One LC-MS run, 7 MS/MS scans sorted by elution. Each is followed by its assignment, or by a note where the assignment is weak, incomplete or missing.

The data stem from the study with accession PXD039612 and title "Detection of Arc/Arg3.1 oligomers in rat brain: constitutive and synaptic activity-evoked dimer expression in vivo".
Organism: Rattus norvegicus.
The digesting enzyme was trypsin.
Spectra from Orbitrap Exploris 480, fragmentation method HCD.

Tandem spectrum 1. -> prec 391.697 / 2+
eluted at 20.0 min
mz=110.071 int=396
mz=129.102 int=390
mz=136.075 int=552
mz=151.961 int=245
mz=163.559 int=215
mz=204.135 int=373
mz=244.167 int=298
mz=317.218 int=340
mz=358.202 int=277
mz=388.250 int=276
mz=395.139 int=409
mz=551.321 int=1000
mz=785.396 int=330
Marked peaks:
204.135  y2 +GK
317.218  y3 +I
388.250  y4 +A
551.321  y5 +Y
395.139  b3 +AC(cam)Y
129.102  y1-H2O
136.075  imm. Y
Peptide call: AC(cam)YAIGK, 98%
Modified residues: carbamidomethylation on C2 | Molecular formula: C34H55N9O10S | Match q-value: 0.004 | Neutral mass: 781.379 Da | Specificity: one end was not made by the enzyme

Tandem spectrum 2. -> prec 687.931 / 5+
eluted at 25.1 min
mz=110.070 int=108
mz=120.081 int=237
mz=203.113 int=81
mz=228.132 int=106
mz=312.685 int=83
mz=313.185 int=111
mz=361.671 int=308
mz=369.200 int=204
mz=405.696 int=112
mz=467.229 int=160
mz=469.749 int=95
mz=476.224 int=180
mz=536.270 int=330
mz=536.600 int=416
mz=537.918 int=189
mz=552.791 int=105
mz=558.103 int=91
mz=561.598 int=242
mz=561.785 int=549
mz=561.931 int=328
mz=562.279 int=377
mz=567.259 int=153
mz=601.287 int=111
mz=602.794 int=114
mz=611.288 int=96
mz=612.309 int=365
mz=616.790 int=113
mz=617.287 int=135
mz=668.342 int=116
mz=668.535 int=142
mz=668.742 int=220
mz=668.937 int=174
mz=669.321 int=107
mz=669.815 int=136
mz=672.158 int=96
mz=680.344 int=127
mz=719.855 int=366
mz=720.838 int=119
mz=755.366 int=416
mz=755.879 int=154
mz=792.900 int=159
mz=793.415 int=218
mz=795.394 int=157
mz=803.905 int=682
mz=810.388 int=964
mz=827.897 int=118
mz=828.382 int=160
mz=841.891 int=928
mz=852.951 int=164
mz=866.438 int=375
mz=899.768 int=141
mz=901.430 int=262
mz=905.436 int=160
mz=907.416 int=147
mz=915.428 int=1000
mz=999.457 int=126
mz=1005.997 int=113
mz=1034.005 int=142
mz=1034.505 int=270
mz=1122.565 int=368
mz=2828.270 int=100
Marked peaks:
369.200  y3 +GHR
810.388  y8
405.696  y8++
469.749  y9++ +K
1122.565  y11 +PS
561.785  y11++
612.309  y12++ +T
719.855  y14++ +SQ
755.366  y15++ +A
803.905  y16++ +P
536.270  y16+++
1034.005  y22++
905.436  y28+++
361.671  b5++
567.259  b9++
616.790  b10++ +V
476.224  b12+++ +HG
537.918  b15+++ +AGG
841.891  b16++ +A
561.598  b16+++
915.428  b17++ +F
795.394  y16-NH3++
312.685  b5-H3PO4++
792.900  b16-H3PO4++
866.438  b17-H3PO4++
668.342  precursor-H3PO4^5
313.185  internal PSK
110.070  imm. H
120.081  imm. F
536.600  y16+++ isotope
561.931  b16+++ isotope
617.287  b10++ isotope
1034.505  y22++ isotope
Peptide call: RRS(ph)LEPAENVHGAGGAFPASQTPSKPASADGHR, 85%
Modified residues: phosphorylation on S3 | Molecular formula: C141H224N49O50P | Neutral mass: 3434.619 Da

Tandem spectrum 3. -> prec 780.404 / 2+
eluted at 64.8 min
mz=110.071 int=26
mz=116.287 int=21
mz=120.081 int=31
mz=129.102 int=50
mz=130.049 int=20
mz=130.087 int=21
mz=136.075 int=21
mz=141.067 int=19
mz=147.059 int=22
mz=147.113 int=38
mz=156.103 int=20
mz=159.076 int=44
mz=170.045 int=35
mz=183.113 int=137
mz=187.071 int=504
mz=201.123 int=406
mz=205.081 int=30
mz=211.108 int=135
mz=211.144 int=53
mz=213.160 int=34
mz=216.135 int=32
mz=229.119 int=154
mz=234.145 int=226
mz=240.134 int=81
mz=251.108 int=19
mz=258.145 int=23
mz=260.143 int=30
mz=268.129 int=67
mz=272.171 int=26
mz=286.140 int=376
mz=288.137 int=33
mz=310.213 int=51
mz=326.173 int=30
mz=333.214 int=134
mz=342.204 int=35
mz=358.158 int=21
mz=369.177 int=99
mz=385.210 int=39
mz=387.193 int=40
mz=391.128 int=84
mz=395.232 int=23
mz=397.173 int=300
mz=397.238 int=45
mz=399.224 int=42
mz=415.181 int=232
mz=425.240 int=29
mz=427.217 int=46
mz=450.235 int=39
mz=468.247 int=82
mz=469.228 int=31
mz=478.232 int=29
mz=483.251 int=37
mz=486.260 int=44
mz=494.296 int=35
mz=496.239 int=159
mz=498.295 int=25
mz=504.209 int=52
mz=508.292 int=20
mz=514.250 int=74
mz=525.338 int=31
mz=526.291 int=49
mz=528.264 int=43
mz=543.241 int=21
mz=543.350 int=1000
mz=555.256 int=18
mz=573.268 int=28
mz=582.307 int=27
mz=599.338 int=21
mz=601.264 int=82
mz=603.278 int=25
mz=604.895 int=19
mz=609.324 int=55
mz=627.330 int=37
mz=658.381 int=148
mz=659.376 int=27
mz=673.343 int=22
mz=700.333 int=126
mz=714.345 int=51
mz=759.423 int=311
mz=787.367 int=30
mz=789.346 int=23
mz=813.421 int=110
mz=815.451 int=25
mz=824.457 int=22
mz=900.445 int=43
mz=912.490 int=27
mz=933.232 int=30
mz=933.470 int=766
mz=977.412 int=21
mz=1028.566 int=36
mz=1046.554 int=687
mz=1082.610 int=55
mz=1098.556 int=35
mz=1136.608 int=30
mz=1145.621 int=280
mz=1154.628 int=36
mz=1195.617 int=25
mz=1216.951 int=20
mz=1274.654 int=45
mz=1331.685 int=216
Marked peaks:
147.113  y1 +K
234.145  y2 +S
333.214  y3 +V
543.350  y5 +PL
658.381  y6 +D
759.423  y7 +T
933.470  y8 +C(pam)
1046.554  y9 +L
1145.621  y10 +V
1274.654  y11 +E
1331.685  y12 +G
229.119  b2 +EV
286.140  b3 +G
415.181  b4 +E
514.250  b5 +V
627.330  b6 +L
129.102  y1-H2O
130.087  y1-NH3
216.135  y2-H2O
525.338  y5-H2O
211.108  b2-H2O
268.129  b3-H2O
397.173  b4-H2O
496.239  b5-H2O
609.324  b6-H2O
201.123  a2
258.145  a3
599.338  a6
159.076  internal GE-CO
187.071  internal GE
211.144  internal PL
213.160  internal VL
260.143  internal LC(pam)-CO
288.137  internal LC(pam)
310.213  internal PLV
326.173  internal DPL
342.204  internal EVL
385.210  internal VGEV
391.128  internal C(pam)TD
399.224  internal GEVL
425.240  internal DPLV
427.217  internal TDPL
504.209  internal LC(pam)TD
Peptide call: EVGEVLC(pam)TDPLVSK, 90%
Modified residues: propionamide on C7 | Molecular formula: C67H114N16O24S | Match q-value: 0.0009 | Neutral mass: 1558.793 Da

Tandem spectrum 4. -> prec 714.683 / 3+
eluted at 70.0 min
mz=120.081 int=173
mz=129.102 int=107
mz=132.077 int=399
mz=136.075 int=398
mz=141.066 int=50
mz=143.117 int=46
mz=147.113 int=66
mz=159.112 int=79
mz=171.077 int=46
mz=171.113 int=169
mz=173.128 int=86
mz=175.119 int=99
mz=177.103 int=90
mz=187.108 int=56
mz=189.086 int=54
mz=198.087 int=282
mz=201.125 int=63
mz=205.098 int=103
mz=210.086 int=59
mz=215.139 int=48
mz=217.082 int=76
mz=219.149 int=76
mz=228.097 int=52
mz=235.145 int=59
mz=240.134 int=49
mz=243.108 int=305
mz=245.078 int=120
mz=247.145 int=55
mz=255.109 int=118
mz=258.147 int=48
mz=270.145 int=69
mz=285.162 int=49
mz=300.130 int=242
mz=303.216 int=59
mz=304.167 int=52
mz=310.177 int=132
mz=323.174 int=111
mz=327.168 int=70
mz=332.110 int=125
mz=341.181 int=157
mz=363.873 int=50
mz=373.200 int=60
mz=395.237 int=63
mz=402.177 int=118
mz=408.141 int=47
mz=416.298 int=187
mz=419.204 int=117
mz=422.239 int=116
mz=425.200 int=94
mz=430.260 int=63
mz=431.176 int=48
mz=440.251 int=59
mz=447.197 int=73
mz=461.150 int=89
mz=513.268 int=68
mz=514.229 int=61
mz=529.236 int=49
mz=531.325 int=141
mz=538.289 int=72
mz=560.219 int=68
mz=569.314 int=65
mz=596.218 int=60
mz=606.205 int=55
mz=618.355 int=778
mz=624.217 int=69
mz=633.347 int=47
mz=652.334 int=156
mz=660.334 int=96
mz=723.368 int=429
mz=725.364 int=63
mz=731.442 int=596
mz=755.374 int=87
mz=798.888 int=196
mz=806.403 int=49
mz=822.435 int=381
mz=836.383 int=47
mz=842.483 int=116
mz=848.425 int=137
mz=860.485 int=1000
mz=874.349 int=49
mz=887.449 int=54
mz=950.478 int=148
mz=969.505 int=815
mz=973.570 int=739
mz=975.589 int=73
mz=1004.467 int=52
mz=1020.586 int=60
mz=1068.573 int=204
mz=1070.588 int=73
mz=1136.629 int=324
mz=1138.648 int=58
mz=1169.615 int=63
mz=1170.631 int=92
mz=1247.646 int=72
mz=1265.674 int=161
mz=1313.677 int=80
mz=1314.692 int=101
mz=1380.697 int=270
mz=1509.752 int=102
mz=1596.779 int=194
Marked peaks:
175.119  y1 +R
303.216  y2 +K
416.298  y3 +I
531.325  y4 +D
618.355  y5 +S
731.442  y6 +I
860.485  y7 +E
973.570  y8 +L
1136.629  y9 +Y
1265.674  y10 +E
633.347  y10++
1380.697  y11 +D
1509.752  y12 +E
755.374  y12++
1596.779  y13 +S
798.888  y13++
848.425  y14++ +V
950.478  y16++ +GF
243.108  b2 +(cam)-GQ
300.130  b3 +G
447.197  b4 +F
842.483  y7-H2O
1247.646  y10-H2O
529.236  b5-NH3
419.204  a4
159.112  internal VS-CO
173.128  internal IS-CO
177.103  internal GF-CO
187.108  internal VS
189.086  internal SE-CO
201.125  internal IS
205.098  internal GF
217.082  internal SE
219.149  internal FV-CO
245.078  internal ED
247.145  internal FV
304.167  internal GFV
332.110  internal SED
408.141  internal DEY
431.176  internal VSED
461.150  internal SEDE
120.081  imm. F
136.075  imm. Y
Peptide call: (cam)-GQGFVSEDEYLEISDIKR, 65%
Neutral mass: 2141.027 Da

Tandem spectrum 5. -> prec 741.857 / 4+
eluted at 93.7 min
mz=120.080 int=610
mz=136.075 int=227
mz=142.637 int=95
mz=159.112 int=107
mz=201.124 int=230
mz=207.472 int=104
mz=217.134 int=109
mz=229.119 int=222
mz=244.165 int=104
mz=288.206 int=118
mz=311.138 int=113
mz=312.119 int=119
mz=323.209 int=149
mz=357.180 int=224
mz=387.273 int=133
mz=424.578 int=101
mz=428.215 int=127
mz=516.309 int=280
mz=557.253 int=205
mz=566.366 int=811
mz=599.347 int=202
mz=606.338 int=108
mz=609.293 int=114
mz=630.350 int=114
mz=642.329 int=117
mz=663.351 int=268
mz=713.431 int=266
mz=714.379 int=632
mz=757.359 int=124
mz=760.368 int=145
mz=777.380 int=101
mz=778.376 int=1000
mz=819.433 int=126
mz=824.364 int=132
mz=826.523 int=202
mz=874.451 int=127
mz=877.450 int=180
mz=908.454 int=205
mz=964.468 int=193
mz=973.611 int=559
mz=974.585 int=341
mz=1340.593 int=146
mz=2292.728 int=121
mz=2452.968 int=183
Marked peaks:
288.206  y2 +LR
387.273  y3 +V
516.309  y4 +E
663.351  y5 +M(ox)
778.376  y6 +D
877.450  y7 +V
964.468  y8 +S
1340.593  y12
229.119  b2 +VE
357.180  b3 +Q
428.215  b4 +A
557.253  b5 +E
777.380  b14++
714.379  y6-CH4SO
760.368  y6-H2O
201.124  a2
120.080  imm. F
Peptide call: VEQAEFSDLNLVAHAN(deam)GGFSVDM(ox)EVLR, 80%; or VEQAEFSDLN(deam)LVAHANGGFSVDM(ox)EVLR, 5%
Neutral mass: 2963.399 Da

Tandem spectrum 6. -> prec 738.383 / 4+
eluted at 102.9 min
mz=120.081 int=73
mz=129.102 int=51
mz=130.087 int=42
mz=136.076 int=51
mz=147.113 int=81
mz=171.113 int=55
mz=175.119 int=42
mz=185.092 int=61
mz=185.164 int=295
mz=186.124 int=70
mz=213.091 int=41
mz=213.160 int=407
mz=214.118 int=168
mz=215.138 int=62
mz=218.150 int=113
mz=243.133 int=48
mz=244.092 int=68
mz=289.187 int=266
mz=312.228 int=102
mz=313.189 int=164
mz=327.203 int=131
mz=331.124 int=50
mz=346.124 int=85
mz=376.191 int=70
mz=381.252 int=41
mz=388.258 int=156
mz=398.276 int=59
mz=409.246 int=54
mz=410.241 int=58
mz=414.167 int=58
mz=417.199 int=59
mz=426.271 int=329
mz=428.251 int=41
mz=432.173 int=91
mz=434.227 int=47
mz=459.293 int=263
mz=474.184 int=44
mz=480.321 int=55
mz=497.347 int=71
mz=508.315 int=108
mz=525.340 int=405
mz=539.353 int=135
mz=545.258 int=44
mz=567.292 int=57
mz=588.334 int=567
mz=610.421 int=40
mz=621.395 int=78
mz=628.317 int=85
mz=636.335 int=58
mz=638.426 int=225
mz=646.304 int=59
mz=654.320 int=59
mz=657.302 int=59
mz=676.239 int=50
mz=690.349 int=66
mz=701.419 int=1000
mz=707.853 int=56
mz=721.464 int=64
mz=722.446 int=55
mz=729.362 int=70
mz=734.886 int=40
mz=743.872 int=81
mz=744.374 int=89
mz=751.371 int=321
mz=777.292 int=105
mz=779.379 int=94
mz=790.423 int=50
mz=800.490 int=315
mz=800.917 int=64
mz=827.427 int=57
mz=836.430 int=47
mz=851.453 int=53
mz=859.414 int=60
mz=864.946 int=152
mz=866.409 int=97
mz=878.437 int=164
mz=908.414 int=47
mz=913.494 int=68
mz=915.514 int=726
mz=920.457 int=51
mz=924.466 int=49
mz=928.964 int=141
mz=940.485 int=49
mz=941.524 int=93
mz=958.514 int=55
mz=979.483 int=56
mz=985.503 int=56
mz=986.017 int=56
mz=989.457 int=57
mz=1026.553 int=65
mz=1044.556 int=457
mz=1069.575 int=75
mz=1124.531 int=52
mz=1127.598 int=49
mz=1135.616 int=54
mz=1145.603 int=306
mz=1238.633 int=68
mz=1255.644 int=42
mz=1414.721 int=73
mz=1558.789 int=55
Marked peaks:
175.119  y1 +R
567.292  y5
654.320  y6 +S
751.371  y7 +P
376.191  y7++
866.409  y8 +D
979.483  y9 +L
690.349  b6
924.466  b8 +FS
636.335  b11++ +PIH
743.872  b13++ +SQ
864.946  b15++ +LE
928.964  b16++ +Q
985.503  b17++ +L
1238.633  y22-NH3++
920.457  b16-NH3++
120.081  imm. F
136.076  imm. Y
744.374  b13++ isotope
Peptide call: IRADAYFSPIHSQLEQLLDPSSFTGR via the M+2 peak, 90%
Modified residues: none | Molecular formula: C132H202N36O41 | Neutral mass: 2949.503 Da (M+2 peak)

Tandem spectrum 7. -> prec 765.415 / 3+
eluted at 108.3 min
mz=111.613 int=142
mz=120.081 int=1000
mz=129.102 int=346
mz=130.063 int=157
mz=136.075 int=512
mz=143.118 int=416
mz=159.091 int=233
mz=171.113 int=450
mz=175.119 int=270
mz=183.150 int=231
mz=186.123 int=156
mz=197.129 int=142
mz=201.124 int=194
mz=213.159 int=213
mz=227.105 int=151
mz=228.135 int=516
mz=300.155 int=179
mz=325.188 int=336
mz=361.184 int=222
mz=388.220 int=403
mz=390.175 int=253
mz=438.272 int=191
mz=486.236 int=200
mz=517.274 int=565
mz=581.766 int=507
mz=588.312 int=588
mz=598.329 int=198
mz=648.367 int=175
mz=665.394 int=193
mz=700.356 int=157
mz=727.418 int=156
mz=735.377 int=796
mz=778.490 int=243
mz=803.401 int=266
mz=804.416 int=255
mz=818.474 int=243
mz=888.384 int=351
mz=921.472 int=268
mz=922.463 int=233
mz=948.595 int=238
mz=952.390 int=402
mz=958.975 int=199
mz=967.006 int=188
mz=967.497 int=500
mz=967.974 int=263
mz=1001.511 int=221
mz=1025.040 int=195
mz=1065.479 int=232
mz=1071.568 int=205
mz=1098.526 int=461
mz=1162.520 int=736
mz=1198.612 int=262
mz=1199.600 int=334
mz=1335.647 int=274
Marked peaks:
388.220  y4
952.390  y8
1065.479  y9 +L
1162.520  y10 +P
581.766  y10++
228.135  b2 +LN
438.272  b4 +LP
665.394  b6 +IN
778.490  b7 +I
948.595  b9 +IG
129.102  y1-H2O
186.123  y2-H2O
888.384  y8-CH4SO
1098.526  y10-CH4SO
1025.040  y19-H2O++
648.367  b6-NH3
325.188  internal NLP
Peptide call: LNLPINIIGLAPLC(cam)E(me)NM(ox)PSGK, 40%
Neutral mass: 2293.223 Da